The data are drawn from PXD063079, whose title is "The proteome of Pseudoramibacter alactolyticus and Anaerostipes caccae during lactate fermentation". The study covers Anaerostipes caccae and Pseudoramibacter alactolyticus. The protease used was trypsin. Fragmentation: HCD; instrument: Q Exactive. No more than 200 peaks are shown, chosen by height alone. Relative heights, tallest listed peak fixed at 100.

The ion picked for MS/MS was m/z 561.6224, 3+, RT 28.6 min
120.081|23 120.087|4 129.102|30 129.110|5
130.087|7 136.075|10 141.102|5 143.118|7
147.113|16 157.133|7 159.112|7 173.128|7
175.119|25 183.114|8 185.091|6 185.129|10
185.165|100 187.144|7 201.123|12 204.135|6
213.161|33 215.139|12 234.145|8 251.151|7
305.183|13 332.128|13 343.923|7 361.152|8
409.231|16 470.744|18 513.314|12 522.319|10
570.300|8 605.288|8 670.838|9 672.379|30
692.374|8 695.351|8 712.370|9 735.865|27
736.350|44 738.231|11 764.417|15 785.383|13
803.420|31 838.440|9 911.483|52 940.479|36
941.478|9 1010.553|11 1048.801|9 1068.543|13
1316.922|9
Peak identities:
| m/z | ion |
|---|---|
| 185.165 | a2+ |
| 940.479 | y8+ |
| 213.161 | b2+ |
| 803.420 | y7+ |
| 672.379 | y6+ |
| 175.119 | y1+ |
| 470.744 | y8++ |
| 1068.543 | y9+ |
| 785.383 | y14++ |
| 332.128 | internal-MEA |
| 941.478 | y8+ M+1 |
| 570.300 | y10++ |
Putative peptide: LVMEAAQHMGNNIVR
Match probability: 99%
Lower-ranked matches: none
PTMs: none | Elemental formula: C70H119N23O21S2 | Monoisotopic mass: 1681.8392 Da | Share of listed intensity explained: 40% | Protein: ATP synthase subunit beta (atpD, B0MJ77) | Location: 39-53 | Taxon: Anaerostipes caccae | Measured neutral mass: 1681.845 Da | Residues whose order the peaks leave open: M3-A5, G10-V14